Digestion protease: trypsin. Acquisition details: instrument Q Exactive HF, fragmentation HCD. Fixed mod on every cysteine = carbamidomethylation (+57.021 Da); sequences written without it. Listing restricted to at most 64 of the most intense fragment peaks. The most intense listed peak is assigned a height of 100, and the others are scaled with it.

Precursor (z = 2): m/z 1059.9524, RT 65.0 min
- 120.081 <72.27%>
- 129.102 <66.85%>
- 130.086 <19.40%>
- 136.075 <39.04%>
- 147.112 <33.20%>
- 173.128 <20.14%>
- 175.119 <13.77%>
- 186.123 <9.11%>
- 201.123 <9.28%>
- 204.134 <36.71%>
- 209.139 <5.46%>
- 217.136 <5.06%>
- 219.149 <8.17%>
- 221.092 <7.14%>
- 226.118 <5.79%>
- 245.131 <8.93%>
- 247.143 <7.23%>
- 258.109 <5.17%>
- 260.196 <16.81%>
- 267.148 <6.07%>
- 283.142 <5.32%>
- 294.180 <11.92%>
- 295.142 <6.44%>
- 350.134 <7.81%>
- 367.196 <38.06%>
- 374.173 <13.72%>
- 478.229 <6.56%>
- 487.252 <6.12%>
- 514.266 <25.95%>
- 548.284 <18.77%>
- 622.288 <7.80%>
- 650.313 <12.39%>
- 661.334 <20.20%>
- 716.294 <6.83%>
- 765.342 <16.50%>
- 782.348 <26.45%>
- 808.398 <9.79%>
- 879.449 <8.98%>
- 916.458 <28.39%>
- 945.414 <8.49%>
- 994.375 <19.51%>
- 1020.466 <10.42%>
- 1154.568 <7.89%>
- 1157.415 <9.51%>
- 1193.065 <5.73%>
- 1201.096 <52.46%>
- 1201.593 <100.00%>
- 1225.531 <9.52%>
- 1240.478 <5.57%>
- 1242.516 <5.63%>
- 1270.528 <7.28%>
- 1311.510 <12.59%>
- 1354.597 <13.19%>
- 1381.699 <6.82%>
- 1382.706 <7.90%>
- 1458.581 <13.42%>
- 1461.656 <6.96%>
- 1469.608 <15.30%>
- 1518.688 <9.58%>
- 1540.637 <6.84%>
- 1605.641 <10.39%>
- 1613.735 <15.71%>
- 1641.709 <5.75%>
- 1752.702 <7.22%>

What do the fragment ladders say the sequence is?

With a charge of 2+, the precursor at m/z 1059.9524 amounts to 2117.890 Da as a neutral molecule.

y ladder, read from the C-terminal end, beginning with water plus a proton (19.018):
y1 147.112: +128.094 = K
y2 204.134: +57.022 = G
y3 367.196: +163.062 = Y
y4 514.266: +147.070 = F
y5 661.334: +147.068 = F
y6 808.398: +147.064 = F
y? 1225.531: +417.133 = residues not identified by this step
y? 1469.608: +244.077 = perhaps D + E, or M(+15.99) + P (order unknown)
y? 1540.637: +71.029 = A
From the final y ion to the full peptide (MH+): 578.26 = residues not identified by this step

b ladder (N-terminus first), start = proton (1.007):
b? 478.229: +477.222 = residues not identified by this step
b? 650.313: +172.084 = perhaps A + T (order unknown)
b? 765.342: +115.029 = a mass that would fit D
b? 1240.478: +475.136 = residues not identified by this step
b? 1311.510: +71.032 = A
b? 1458.581: +147.071 = F
b? 1605.641: +147.060 = F
b? 1752.702: +147.061 = F
Beyond the last b ion, up to the whole peptide (MH+, less water): 348.18 = residues not identified by this step

From b 478.229, y 1540.637 and the neutral mass: 101.04 = T
From b 765.342, y 1225.531 and the neutral mass: 129.03 = E
From b 1240.478, y 1225.531 and the neutral mass: 346.10 = perhaps C(+57.02) + W (order unknown)

That gives [gap 477.222]TA[gap 115.029]E[gap 346.10]AFFFYGK; these steps do not settle the rest.

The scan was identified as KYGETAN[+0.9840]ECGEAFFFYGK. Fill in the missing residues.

- KYGE: calculated 477.222, observed 477.222
- N[+0.9840]: calculated 115.027, observed 115.029
- C[+57.0215]GE: calculated 346.095, observed 346.10
Calculated mass 2117.904 Da; observed 2117.890 Da.

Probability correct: 99%
Explained peaks:
y1 147.11
y2 204.13
y3 367.20
y4 514.27
y5 661.33
y6 808.40
y10 1225.53
y12 1469.61
y13 1540.64
b4 478.23
b6 650.31
b7 765.34
b11 1240.48
b12 1311.51
b13 1458.58
b14 1605.64
b15 1752.70
y1-H2O 129.10
y1-NH3 130.09
y2-H2O 186.12
YG internal 221.09
GEA internal 258.11
FF-CO internal 267.15
FF internal 295.14
YGE internal 350.13
Imm-F 120.08
Imm-Y 136.08